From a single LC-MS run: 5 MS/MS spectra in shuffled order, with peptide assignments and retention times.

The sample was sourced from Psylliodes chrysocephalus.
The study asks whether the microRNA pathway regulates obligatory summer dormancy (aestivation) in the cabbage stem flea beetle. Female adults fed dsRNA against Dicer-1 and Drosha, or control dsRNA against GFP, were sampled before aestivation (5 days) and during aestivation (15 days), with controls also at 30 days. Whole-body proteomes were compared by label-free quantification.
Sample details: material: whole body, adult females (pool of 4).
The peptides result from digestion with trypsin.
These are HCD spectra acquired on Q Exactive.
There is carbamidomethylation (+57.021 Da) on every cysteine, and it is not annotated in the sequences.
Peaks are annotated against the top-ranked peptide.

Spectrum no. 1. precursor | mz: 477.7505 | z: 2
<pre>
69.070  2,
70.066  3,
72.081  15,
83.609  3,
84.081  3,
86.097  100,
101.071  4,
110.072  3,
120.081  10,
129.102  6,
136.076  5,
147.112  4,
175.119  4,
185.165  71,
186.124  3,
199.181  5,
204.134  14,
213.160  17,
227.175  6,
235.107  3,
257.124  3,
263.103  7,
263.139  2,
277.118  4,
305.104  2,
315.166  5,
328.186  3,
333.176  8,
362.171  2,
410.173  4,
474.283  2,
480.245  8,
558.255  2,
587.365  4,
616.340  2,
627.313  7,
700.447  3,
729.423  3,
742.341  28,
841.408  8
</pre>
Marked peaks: 147.112 [y1 +K], 204.134 [y2 +G], 333.176 [y3 +E], 480.245 [y4 +F], 627.313 [y5 +F], 742.341 [y6 +D], 841.408 [y7 +V], 213.160 [b2 +IV], 328.186 [b3 +D], 129.102 [y1-H2O], 186.124 [y2-H2O], 315.166 [y3-H2O], 185.165 [a2], 235.107 [DF-CO internal], 263.103 [DF internal], 277.118 [FE internal], 362.171 [VDF internal], 410.173 [DFF internal], 72.081 [immonium V], 84.081 [immonium K-NH3], 86.097 [immonium L/I], 120.081 [immonium F]
Candidates, best first:
- IVDFFEGK, probability 0.99
Retention time: 42.8 min

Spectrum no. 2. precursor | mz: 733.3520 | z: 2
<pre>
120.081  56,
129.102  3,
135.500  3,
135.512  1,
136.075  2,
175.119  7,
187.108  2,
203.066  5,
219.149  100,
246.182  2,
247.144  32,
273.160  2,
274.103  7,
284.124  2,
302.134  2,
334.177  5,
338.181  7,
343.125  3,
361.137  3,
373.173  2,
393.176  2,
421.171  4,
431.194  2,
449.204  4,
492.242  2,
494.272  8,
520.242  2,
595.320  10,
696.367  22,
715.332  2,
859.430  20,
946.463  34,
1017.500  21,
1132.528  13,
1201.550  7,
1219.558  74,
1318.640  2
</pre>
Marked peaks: 175.119 [y1 +R], 338.181 [y2 +Y], 494.272 [y4 +GV], 595.320 [y5 +T], 696.367 [y6 +T], 859.430 [y7 +Y], 946.463 [y8 +S], 1017.500 [y9 +A], 1132.528 [y10 +D], 1219.558 [y11 +S], 247.144 [b2 +FV], 334.177 [b3 +S], 449.204 [b4 +D], 520.242 [b5 +A], 1201.550 [y11-H2O], 431.194 [b4-H2O], 219.149 [a2], 492.242 [a5], 187.108 [VS internal], 203.066 [SD internal], 274.103 [SDA internal], 284.124 [VSD-H2O internal], 302.134 [VSD internal], 361.137 [SDAS internal], 373.173 [VSDA internal], 120.081 [immonium F], 136.075 [immonium Y]
Candidates, best first:
- FVSDASYTTGVYR, probability 0.99
Retention time: 33.4 min

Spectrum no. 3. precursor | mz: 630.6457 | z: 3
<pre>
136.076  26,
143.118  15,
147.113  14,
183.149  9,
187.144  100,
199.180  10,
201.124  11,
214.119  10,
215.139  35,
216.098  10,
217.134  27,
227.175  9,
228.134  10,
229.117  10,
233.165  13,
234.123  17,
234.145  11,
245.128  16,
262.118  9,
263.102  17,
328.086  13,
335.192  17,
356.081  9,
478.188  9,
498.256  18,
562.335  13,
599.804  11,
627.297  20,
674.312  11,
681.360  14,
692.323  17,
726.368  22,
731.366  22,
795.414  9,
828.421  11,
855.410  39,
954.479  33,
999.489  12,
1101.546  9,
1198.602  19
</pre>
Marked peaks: 147.113 [y1 +K], 234.145 [y2 +S], 335.192 [y3 +T], 498.256 [y4 +Y], 627.297 [y5 +E], 726.368 [y6 +V], 855.410 [y7 +E], 954.479 [y8 +V], 1101.546 [y9 +F], 1198.602 [y10 +P], 599.804 [y10++], 215.139 [b2 +TI], 692.323 [b6], 674.312 [b6-H2O], 187.144 [a2], 201.124 [VE-CO internal], 216.098 [SQ internal], 217.134 [PF-CO internal], 229.117 [VE internal], 245.128 [PF internal], 263.102 [FD internal], 136.076 [immonium Y]
Candidates, best first:
- TIFDSQPFVEVEYTSK, probability 0.99
Retention time: 65.7 min

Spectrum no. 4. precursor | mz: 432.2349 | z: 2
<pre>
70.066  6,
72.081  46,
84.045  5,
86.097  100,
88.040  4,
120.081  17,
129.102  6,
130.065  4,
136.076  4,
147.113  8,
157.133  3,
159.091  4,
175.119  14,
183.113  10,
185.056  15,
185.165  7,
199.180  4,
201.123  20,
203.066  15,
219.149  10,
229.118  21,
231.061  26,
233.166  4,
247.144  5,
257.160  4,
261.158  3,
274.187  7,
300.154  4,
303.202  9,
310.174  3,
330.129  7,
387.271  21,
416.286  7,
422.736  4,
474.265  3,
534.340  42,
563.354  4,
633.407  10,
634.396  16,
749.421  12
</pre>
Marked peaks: 175.119 [y1 +R], 274.187 [y2 +V], 387.271 [y3 +I], 534.340 [y4 +F], 633.407 [y5 +V], 231.061 [b2 +DD], 330.129 [b3 +V], 257.160 [y2-NH3], 88.040 [a1], 203.066 [a2], 219.149 [VF-CO internal], 233.166 [FI-CO internal], 247.144 [VF internal], 261.158 [FI internal], 72.081 [immonium V], 86.097 [immonium L/I], 120.081 [immonium F]
Candidates, best first:
- DDVFIVR, probability 0.99
Another precursor seems to contribute: LDAFLGVK, charge 2, m/z 431.76; its peaks: 147.113 [y1], 229.118 [b2], 300.154 [b3], 303.202 [y3], 416.286 [y4], 563.354 [y5], 634.396 [y6], 749.421 [y7]
Retention time: 40.1 min

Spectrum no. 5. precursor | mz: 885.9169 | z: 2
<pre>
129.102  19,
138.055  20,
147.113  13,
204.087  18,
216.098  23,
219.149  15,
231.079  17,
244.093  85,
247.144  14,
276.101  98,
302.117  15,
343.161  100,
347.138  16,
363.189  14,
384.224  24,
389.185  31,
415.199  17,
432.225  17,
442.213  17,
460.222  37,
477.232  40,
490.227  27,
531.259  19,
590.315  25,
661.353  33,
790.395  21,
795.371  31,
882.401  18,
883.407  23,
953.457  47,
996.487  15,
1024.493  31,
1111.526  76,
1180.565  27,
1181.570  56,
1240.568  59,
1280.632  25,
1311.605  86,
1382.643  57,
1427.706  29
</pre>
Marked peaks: 147.113 [y1 +K], 363.189 [y3 +SE], 477.232 [y4 +N], 590.315 [y5 +L], 661.353 [y6 +A], 790.395 [y7 +E], 953.457 [y8 +Y], 1024.493 [y9 +A], 1111.526 [y10 +S], 1240.568 [y11 +E], 1311.605 [y12 +A], 1382.643 [y13 +A], 276.101 [b3 +SGM], 389.185 [b4 +L], 460.222 [b5 +A], 531.259 [b6 +A], 129.102 [y1-H2O], 442.213 [b5-H2O], 432.225 [a5]
Candidates, best first:
- SGMLAAESAYEALNSEK, probability 0.99
Retention time: 50.0 min